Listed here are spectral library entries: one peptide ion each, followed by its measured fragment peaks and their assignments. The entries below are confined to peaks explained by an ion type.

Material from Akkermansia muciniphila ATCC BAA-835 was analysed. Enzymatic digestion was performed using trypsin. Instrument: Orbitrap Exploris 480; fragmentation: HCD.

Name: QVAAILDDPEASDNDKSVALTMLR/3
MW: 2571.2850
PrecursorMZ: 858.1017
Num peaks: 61
101.071 6 a1+
157.134 4 AI-CO internal
175.119 9 y1+
185.128 3 AI internal
200.139 46 a2+
210.124 9 y3++
211.107 4 b2-NH3+
227.102 5 PE internal
228.134 21 b2+
242.150 4 VAA internal
256.166 8 AAI internal
281.161 9 b3-H2O+
282.144 25 b3-NH3+
288.202 3 y2+
298.140 5 PEA internal
299.172 16 b3+
344.145 4 LDD internal
352.198 13 b4-H2O+
353.182 35 b4-NH3+
370.209 17 b4+
419.244 5 y3+
455.297 3 a5+
465.283 7 b5-H2O+
466.267 11 b5-NH3+
483.294 5 b5+
500.196 4 PEASD internal
509.808 3 y9++
520.291 9 y4+
578.368 3 b6-H2O+
624.347 3 y11++
633.376 7 y5+
693.395 4 b7-H2O+
704.412 16 y6+
725.375 5 y13++
760.891 13 y14++
803.482 9 y7+
808.419 10 b8-H2O+
825.406 5 y15++
852.107 23 prec-H2O+++
852.434 43 prec-NH3+++
864.941 5 y16-H2O++
865.430 9 y16-NH3++
873.940 100 y16++
890.514 20 y8+
922.948 3 y17-NH3++
931.453 27 y17++
980.460 3 y18-NH3++
988.966 35 y18++
1018.611 11 y9+
1034.510 6 b10-H2O+
1035.494 3 b10-NH3+
1036.506 5 y19-H2O++
1045.513 56 y19++
1102.058 20 y20++
1137.573 13 y21++
1173.083 27 y22++
1247.675 9 y11+
1362.712 7 y12+
1449.738 12 y13+
1520.778 5 y14+
1746.880 4 y16+
ID confidence: very high